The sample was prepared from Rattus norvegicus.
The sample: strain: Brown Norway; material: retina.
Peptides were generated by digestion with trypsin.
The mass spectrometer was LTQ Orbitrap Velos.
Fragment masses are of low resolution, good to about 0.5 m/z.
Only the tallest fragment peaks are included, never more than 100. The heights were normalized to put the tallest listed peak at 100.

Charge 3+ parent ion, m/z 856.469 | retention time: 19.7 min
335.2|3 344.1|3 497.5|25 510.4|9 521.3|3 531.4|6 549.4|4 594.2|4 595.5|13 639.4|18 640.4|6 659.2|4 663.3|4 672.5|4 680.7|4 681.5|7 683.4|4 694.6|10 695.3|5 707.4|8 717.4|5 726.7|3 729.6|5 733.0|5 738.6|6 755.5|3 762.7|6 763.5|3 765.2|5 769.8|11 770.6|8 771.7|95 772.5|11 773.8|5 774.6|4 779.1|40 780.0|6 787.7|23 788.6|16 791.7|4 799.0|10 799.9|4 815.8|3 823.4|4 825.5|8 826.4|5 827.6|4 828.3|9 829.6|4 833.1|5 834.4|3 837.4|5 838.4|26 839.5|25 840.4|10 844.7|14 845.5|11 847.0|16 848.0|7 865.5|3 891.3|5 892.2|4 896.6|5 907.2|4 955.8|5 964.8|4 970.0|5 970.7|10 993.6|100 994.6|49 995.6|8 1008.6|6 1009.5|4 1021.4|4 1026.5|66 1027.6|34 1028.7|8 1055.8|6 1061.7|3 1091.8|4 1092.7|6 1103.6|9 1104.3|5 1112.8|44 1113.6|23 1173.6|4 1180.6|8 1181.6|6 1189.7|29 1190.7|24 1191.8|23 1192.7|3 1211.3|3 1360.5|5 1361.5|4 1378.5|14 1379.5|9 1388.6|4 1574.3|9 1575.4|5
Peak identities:
  639.4 y6
  825.5 y8
  896.6 y9
  993.6 y10
  497.5 y10++
  1092.7 y11
  1189.7 y12
  595.5 y12++
  694.6 y14++
  771.7 y16++
  970.0 y21++
  1112.8 y24++
  344.1 b4
  1026.5 b12
  1180.6 b14
  787.7 b18++
  1211.3 b27++
  1103.6 y24-H2O++
  779.1 b18-H2O++
  640.4 y6 isotope
  826.4 y8 isotope
  994.6 y10 isotope
  1027.6 b12 isotope
  1181.6 b14 isotope
  1190.7 y12 isotope
Candidates: {"GKGTPSTGTAPAPGPTPVPASVPRPAAK": "99%"}
PTMs: none | Formula: C113H187N33O35 | Calculated mass: 2566.3867 Da | Explained intensity: 55% | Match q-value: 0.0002 | Protein match: Beta-crystallin B1 (Crybb1, P02523) | Measured neutral mass: 2566.385 Da